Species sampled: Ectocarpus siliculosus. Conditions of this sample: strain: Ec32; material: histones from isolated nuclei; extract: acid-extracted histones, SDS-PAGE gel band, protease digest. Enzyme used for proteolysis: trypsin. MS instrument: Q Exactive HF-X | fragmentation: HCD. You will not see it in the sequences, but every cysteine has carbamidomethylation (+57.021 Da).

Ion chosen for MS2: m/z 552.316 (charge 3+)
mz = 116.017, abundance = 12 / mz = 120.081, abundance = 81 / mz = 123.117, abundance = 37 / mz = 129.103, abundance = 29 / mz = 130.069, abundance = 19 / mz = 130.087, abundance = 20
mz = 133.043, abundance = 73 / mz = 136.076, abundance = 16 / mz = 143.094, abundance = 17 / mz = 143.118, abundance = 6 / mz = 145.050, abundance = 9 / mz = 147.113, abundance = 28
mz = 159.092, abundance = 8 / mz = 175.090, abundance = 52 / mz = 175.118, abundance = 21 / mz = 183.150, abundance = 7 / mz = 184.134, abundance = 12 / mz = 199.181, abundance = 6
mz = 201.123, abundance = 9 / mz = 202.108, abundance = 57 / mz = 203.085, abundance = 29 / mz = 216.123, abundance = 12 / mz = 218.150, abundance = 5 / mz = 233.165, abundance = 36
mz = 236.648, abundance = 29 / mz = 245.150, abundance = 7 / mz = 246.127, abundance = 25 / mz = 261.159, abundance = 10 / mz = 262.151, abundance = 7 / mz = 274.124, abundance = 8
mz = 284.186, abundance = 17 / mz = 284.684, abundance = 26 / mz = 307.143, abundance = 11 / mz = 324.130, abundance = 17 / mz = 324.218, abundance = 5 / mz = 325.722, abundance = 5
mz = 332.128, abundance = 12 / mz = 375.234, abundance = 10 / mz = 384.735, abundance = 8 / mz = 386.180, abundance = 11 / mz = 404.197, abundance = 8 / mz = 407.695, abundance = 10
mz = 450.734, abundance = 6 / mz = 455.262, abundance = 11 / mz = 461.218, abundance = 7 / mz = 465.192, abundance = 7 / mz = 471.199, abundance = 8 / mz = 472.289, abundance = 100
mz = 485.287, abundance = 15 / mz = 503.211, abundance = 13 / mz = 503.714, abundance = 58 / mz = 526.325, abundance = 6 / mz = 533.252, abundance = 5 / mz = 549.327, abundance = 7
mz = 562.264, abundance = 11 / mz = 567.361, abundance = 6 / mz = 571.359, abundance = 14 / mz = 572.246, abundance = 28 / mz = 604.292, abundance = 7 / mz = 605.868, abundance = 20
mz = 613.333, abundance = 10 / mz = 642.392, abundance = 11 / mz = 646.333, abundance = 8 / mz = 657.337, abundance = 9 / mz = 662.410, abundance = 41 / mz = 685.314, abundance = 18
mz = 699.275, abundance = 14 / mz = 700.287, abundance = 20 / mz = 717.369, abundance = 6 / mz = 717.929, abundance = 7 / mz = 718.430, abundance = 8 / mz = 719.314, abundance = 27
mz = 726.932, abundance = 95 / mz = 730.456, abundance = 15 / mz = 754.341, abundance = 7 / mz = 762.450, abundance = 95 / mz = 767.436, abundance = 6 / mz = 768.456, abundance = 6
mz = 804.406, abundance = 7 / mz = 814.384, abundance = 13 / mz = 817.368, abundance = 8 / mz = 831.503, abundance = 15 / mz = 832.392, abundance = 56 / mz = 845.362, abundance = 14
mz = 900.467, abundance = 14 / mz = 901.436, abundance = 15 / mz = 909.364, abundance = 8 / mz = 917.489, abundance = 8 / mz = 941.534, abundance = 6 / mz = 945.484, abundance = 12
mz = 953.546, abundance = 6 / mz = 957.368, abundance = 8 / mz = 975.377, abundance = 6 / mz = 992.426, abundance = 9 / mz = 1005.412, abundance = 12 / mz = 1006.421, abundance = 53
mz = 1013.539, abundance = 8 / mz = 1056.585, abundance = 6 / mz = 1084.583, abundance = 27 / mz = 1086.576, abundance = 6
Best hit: MAELLRGELAVPLSR
Confidence in the match: very high, 99%
Alternatives: none close
Elemental formula: C72H127N21O21S; Matched intensity: 34%; Bonds covered: 13 of 14; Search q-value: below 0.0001; Protein match: Uncharacterized protein (Esi_0083_0066, D7G7I3); Protein positions: 113-127
Peak annotations: 175.09 a2, 175.12 y1, 203.09 b2, 236.65 y4++, 262.15 y2, 332.13 b3, 375.23 y3, 450.73 b8++, 455.26 y4-NH3, 472.29 y4, 549.33 y10++, 571.36 y5, 605.87 y11++, 642.39 y6, 662.41 y12++, 717.93 y13-H2O++, 718.43 y13-H2O++ 13C, 726.93 y13++, 762.45 y14++, 900.47 b8, 941.53 y9, 1013.54 b9, 1056.59 a10, 1084.58 b10